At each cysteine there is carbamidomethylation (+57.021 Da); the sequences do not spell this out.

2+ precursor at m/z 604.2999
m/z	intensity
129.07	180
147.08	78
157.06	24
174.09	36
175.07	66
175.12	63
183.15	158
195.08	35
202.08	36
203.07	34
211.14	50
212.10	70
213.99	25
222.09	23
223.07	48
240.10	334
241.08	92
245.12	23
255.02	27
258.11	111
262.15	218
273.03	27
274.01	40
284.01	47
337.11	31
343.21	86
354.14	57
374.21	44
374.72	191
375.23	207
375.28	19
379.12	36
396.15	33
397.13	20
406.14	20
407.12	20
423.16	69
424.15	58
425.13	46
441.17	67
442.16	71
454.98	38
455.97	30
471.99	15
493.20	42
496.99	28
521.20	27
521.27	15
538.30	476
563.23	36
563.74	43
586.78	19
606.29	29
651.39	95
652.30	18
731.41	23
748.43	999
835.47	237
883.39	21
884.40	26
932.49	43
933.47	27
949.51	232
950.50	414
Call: EQN(deam)SPIYISR (prob. 98%)
Modifications: deamidation on N3; Error: -2.3 ppm; Intensity explained: 69%; Order not fixed by the main ion series: E1-Q2
Peak annotations: y1 = 175.12, y2 = 262.15, y3 = 375.23, y4 = 538.30, y5 = 651.39, y6 = 748.43, y6^2 = 374.72, y7 = 835.47, y8 = 950.50, b2 = 258.11, y2-NH3 = 245.12, y4-NH3 = 521.27, y6-NH3 = 731.41, y8-H2O = 932.49, y8-NH3 = 933.47, b2-H2O = 240.10, b2-NH3 = 241.08, b4-H2O = 442.16, b6-H2O = 652.30, internal N(deam)S-CO = 175.07, internal PI-CO = 183.15, internal N(deam)S = 203.07, internal PI = 211.14, internal PIY = 374.21

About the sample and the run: In terms of species, the sample is from Homo sapiens. Digestion was done with trypsin. Fragmentation was carried out by HCD.